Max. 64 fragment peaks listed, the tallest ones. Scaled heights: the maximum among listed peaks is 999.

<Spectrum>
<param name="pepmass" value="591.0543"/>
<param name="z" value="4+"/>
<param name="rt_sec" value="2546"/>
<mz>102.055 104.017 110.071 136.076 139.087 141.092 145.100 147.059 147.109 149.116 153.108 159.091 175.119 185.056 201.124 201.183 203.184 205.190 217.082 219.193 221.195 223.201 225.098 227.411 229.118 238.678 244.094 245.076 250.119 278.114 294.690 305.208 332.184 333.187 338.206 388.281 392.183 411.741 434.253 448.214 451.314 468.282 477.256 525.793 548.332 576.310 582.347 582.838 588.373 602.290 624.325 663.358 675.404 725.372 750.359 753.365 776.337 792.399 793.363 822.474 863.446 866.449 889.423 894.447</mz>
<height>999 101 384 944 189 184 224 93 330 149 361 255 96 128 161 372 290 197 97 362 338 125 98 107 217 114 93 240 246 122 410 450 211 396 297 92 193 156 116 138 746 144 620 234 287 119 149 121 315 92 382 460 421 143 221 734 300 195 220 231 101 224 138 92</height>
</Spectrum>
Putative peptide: K[+304.2054]DDEENYLDLFSHK[+304.2054] (98%)
Modified residues: an iTRAQ 8-plex tag on K1 and an iTRAQ 8-plex tag on K14
Theoretical neutral mass: 2360.2110 Da
Error: -9.7 ppm
Matched intensity: 40%
Bonds covered: 9 of 13
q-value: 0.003
Residues whose order the peaks leave open: K1-D2, E5-L8
Explained peaks: imm(E) at 102.06, imm(Y) at 136.08, y1+ at 451.31, b3+ at 663.36, y3+ at 675.40, y2++ at 294.69, imm(H) at 110.07, y2+ at 588.37, y3++ at 338.21, b2+ at 548.33, y6++ at 525.79, y4+ at 822.47, b3++ at 332.18, b4+ at 792.40, int(YLD) at 392.18, y4++ at 411.74, y5++ at 468.28

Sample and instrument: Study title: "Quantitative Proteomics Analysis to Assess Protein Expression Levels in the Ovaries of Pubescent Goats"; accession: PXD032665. Sampled organism(s): Capra hircus. Conditions of this sample: strain: Anhui white goat; material: ovary; itraq mix: prepubertal and pubertal ovaries. Digest: trypsin. Mass spectrometer: Q Exactive HF.